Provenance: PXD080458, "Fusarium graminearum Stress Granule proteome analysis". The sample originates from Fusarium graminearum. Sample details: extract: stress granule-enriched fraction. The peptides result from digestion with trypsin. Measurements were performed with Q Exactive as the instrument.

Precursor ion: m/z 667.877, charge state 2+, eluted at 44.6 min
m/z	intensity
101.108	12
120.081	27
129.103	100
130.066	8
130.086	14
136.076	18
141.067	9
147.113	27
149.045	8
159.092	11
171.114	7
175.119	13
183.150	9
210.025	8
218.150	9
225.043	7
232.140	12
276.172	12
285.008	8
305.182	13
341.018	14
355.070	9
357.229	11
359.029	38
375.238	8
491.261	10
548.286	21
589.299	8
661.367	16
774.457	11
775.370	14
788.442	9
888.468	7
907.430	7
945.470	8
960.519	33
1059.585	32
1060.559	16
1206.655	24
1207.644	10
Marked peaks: [(129.10, "y1-H2O"), (960.52, "y9"), (1059.59, "y10"), (147.11, "y1"), (120.08, "immonium F"), (1206.66, "y11"), (548.29, "y5"), (661.37, "y6"), (130.09, "y1-NH3"), (305.18, "y3"), (276.17, "b2"), (101.11, "a1"), (159.09, "immonium W"), (774.46, "y7"), (357.23, "b3-H2O"), (491.26, "y4"), (218.15, "y2"), (375.24, "b3"), (171.11, "int(IG)")]
Candidate: KFVGEIIGWSAK
How sure: 0.99
Modifications: none | Monoisotopic mass: 1333.7394 Da | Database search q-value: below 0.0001 | Protein match: DUF410 domain-containing protein (FUG_LOCUS122042, A0A2H3HJF5) | Measured neutral mass: 1333.739 Da | Stretches of unproven order: G4-E5